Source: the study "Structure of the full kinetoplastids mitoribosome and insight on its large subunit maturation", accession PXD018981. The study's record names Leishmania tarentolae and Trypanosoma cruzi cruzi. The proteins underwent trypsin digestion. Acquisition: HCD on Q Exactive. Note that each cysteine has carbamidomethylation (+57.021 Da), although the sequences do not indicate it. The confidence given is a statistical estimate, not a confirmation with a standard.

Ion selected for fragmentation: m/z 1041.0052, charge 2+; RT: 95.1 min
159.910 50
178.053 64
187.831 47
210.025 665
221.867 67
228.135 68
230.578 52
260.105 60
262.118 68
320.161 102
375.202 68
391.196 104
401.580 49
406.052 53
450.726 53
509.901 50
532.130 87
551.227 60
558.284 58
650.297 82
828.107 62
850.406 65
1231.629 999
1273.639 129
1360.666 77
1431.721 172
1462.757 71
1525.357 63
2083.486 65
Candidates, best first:
#1 GVYACVAEPPSTASGPYAGVK (fairly high)
Modified residues: only the fixed ones
Mass error: +1.1 ppm
Cleavages seen: 6 of 20
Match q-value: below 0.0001
Organism: Leishmania tarentolae
Order not fixed by the main ion series: G1-Y3, P9-K21
Assigned peaks: 228.135 int. AGV | 260.105 int. CV | 320.161 b3 | 391.196 b4 | 551.227 b5 | 650.297 b6 | 1231.629 y13 | 1360.666 y14 | 1431.721 y15